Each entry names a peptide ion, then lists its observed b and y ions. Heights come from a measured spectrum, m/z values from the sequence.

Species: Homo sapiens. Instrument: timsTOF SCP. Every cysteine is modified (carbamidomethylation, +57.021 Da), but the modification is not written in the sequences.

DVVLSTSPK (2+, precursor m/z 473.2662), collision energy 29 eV
picco 244.166 int. 0.758 y2
picco 314.171 int. 0.738 b3
picco 331.198 int. 0.638 y3
picco 432.245 int. 0.329 y4
picco 519.277 int. 1.000 y5
picco 632.361 int. 0.631 y6
picco 731.430 int. 0.926 y7

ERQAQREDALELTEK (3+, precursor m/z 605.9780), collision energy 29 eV
picco 377.203 int. 0.227 y3
picco 490.287 int. 0.449 y4
picco 507.242 int. 0.280 b8²⁺
picco 663.823 int. 1.000 b11²⁺
picco 720.365 int. 0.483 b12²⁺
picco 803.451 int. 0.903 y7
picco 835.411 int. 0.551 b14²⁺

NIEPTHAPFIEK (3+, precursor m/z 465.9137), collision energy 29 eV
picco 276.155 int. 0.607 y2
picco 317.184 int. 0.871 y5²⁺
picco 389.239 int. 0.528 y3
picco 421.232 int. 0.540 y7²⁺
picco 454.230 int. 0.552 b4
picco 471.756 int. 1.000 y8²⁺
picco 520.282 int. 0.638 y9²⁺
picco 536.308 int. 0.534 y4
picco 633.361 int. 0.417 y5
picco 704.398 int. 0.847 y6
picco 763.373 int. 0.411 b7
picco 841.457 int. 0.325 y7
picco 942.504 int. 0.448 y8
picco 1039.557 int. 0.258 y9

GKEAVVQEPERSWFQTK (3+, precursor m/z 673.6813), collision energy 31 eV
picco 315.166 int. 0.329 b3
picco 386.203 int. 0.267 b4
picco 485.272 int. 0.808 b5
picco 584.340 int. 0.473 b6
picco 589.801 int. 0.541 y9²⁺
picco 654.323 int. 1.000 y10²⁺
picco 712.399 int. 0.473 b7
picco 767.886 int. 0.829 y12²⁺
picco 796.399 int. 0.397 y6
picco 817.420 int. 0.774 y13²⁺
picco 852.939 int. 0.651 y14²⁺
picco 917.460 int. 0.911 y15²⁺
picco 1178.595 int. 0.315 y9
picco 1307.638 int. 0.233 y10

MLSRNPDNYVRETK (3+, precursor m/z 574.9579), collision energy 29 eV
picco 455.243 int. 0.937 y7²⁺
picco 602.308 int. 0.273 b5
picco 738.357 int. 0.497 b12²⁺
picco 739.871 int. 1.000 y12²⁺
picco 796.413 int. 0.923 y13²⁺
picco 814.388 int. 0.524 b7
picco 909.479 int. 0.713 y7

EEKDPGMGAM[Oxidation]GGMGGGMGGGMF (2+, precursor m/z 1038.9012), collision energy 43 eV
picco 297.127 int. 0.885 y2
picco 468.191 int. 0.708 y5
picco 502.214 int. 1.000 b4
picco 599.232 int. 0.938 y6
picco 656.253 int. 0.460 y7
picco 656.289 int. 0.460 b6
picco 770.296 int. 0.796 y9
picco 787.329 int. 0.451 b7
picco 844.351 int. 0.301 b8
picco 901.336 int. 0.682 y10
picco 915.388 int. 0.496 b9
picco 1015.379 int. 0.726 y12
picco 1062.423 int. 0.425 b10
picco 1162.415 int. 0.460 y13

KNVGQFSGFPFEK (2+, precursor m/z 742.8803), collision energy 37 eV
picco 276.155 int. 0.794 y2
picco 342.214 int. 0.773 b3
picco 399.235 int. 0.440 b4
picco 423.224 int. 0.475 y3
picco 520.277 int. 1.000 y4
picco 527.294 int. 0.589 b5
picco 674.362 int. 0.532 b6
picco 724.366 int. 0.780 y6
picco 761.394 int. 0.936 b7
picco 811.398 int. 0.340 y7
picco 958.467 int. 0.383 y8
picco 965.484 int. 0.270 b9
picco 1143.547 int. 0.390 y10
picco 1338.648 int. 0.624 b12